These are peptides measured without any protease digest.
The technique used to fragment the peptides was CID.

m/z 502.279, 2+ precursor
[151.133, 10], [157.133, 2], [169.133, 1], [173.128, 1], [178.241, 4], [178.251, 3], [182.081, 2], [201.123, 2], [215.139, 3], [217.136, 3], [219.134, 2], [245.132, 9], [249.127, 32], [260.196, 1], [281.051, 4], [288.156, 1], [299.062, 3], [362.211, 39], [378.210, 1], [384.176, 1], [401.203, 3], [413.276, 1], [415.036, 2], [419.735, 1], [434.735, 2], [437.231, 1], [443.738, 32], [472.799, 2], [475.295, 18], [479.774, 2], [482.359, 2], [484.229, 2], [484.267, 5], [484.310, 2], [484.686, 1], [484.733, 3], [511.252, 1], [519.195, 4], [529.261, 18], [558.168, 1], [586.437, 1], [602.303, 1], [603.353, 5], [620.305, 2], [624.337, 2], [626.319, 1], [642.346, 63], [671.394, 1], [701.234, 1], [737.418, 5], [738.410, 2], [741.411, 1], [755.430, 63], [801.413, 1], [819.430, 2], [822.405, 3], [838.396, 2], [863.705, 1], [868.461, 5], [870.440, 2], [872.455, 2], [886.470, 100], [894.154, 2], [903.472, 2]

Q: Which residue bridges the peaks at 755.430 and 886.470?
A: Observed difference: 131.040. Matching residue: methionine (M). Residue mass: 131.040.

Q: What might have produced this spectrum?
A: ALSEQILMV 0.99

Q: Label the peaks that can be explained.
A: a2 157.13; internal LS-CO 173.13; internal LS 201.12; internal LM-CO 217.14; internal LM 245.13; y2 249.13; y3 362.21; b4 401.20; y4 475.30; b5-H2O 511.25; b5 529.26; y5 603.35; b6-H2O 624.34; b6 642.35; b7-H2O 737.42; b7-NH3 738.41; b7 755.43; y7-H2O 801.41; y7 819.43; b8-H2O 868.46; b8 886.47

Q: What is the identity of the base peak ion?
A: The ion at m/z 886.470 is b8, corresponding to the first 8 residues (ALSEQILM), charge 1+.

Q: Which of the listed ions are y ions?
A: y2, y3, y4, y5 and y7.

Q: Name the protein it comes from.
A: Nuclear receptor-interacting protein 1 (NRIP1, P48552), residues 745 to 753.